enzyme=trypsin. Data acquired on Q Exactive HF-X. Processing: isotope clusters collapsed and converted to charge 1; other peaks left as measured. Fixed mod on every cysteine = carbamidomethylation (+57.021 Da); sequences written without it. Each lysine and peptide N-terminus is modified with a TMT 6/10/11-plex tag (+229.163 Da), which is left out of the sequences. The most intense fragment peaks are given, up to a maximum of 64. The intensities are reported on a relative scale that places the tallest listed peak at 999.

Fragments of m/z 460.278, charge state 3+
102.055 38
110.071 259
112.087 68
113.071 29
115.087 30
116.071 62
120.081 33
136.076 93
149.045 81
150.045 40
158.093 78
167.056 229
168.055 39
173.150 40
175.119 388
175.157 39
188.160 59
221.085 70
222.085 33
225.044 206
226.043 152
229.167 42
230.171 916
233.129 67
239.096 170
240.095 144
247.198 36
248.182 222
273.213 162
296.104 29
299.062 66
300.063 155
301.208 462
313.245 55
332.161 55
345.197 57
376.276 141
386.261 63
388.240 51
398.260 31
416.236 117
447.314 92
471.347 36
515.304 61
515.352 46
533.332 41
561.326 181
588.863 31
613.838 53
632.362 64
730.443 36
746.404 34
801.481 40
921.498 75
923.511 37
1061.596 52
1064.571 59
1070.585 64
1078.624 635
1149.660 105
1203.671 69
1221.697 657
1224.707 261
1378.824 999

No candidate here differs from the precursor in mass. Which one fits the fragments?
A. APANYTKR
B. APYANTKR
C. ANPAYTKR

It's B: APYANTKR. Compare the matched b and y ions: 5 for A, 7 for B and 4 for C.

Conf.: 0.99
Peaks accounted for:
1378.824 parent
230.171 cleaved tag
1078.624 y7
301.208 b1
175.119 y1
561.326 b3
273.213 a1
136.076 imm(Y)
158.093 y1-NH3
112.087 imm(R-NH3)
632.362 b4
332.161 internal PYA
1061.596 y7-NH3
515.352 y2-NH3
533.332 a3
801.481 y5-NH3
730.443 y4-NH3
746.404 b5
398.260 b2